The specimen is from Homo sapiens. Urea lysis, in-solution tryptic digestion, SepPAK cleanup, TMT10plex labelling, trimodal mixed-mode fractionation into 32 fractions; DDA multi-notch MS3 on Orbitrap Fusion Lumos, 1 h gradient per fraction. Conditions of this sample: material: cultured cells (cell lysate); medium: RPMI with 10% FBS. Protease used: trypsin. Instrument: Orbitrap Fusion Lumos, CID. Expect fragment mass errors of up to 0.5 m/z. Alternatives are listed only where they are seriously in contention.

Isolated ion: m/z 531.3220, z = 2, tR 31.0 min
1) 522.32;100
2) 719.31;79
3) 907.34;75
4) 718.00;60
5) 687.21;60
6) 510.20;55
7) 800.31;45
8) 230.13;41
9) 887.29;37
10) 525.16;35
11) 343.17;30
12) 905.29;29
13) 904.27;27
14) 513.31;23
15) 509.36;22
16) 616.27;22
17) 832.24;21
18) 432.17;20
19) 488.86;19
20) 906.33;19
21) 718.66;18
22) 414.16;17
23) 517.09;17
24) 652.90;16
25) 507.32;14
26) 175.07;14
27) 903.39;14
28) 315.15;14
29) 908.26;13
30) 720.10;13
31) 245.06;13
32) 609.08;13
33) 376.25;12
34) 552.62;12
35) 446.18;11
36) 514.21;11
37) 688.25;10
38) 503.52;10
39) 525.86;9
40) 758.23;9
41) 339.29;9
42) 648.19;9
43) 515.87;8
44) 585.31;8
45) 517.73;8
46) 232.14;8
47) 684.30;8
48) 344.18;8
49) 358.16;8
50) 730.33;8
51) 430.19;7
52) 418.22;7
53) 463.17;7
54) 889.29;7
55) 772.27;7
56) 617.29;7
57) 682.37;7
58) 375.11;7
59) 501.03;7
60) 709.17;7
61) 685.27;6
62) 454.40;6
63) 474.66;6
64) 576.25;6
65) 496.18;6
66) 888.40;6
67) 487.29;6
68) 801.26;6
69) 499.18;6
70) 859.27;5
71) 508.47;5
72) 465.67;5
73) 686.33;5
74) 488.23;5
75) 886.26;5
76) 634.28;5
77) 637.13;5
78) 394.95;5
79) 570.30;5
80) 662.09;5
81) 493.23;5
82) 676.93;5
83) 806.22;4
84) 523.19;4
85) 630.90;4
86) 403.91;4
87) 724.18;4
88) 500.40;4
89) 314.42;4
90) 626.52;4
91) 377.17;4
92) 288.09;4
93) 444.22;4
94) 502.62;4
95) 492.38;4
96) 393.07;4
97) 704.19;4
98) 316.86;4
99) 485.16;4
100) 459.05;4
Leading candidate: [TMT6plex]-LAAMASIR
Confidence in the match: very strong
Monoisotopic mass: 1060.6266 Da; Cleavages seen: 7 of 7; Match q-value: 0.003; Protein match: Large ribosomal subunit protein uL13m (MRPL13, Q9BYD1)
Assigned peaks:
175.07	y1
288.09	y2
315.15	a1
343.17	b1
358.16	y3-NH3
375.11	y3
414.16	b2
446.18	y4
485.16	b3
522.32	precursor-H2O 2+
616.27	b4
617.29	b4 M+1
648.19	y6
687.21	b5
688.25	b5 M+1
719.31	y7
887.29	b7
888.40	b7 M+1